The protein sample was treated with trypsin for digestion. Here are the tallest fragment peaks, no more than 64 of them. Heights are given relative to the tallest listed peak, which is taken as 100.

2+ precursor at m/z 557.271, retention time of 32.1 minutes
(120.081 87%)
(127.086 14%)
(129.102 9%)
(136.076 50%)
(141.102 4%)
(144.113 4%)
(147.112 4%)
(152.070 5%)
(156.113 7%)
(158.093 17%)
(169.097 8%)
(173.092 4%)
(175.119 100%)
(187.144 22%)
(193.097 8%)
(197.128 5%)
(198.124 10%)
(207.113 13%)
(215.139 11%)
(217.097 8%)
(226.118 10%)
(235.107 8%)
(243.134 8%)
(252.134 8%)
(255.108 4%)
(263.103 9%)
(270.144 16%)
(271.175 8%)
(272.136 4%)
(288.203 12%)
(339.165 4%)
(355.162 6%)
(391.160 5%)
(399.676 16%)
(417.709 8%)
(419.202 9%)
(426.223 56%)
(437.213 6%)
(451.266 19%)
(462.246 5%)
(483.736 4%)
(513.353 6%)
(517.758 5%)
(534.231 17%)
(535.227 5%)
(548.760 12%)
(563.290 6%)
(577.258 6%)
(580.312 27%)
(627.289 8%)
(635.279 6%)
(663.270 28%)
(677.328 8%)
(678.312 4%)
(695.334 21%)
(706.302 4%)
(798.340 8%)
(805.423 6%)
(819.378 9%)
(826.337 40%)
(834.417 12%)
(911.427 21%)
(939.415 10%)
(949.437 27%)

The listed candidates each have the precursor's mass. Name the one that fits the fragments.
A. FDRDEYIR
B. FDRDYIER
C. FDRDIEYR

FDRDEYIR, candidate A. Totals of matched b and y ions: 13 for A, 9 for B and 9 for C.

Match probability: 0.99
Annotation: 120.081 imm. F; 136.076 imm. Y; 158.093 y1-NH3; 175.119 y1; 235.107 a2; 263.103 b2; 271.175 y2-NH3; 272.136 internal DR; 288.203 y2; 339.165 y5-H2O^2; 417.709 y6-NH3^2; 419.202 b3; 426.223 y6^2; 451.266 y3; 483.736 y7^2; 534.231 b4; 548.760 precursor-NH3^2; 580.312 y4; 635.279 a5; 663.270 b5; 677.328 y5-H2O; 678.312 y5-NH3; 695.334 y5; 798.340 a6; 826.337 b6; 834.417 y6-NH3; 911.427 a7; 939.415 b7; 949.437 y7-NH3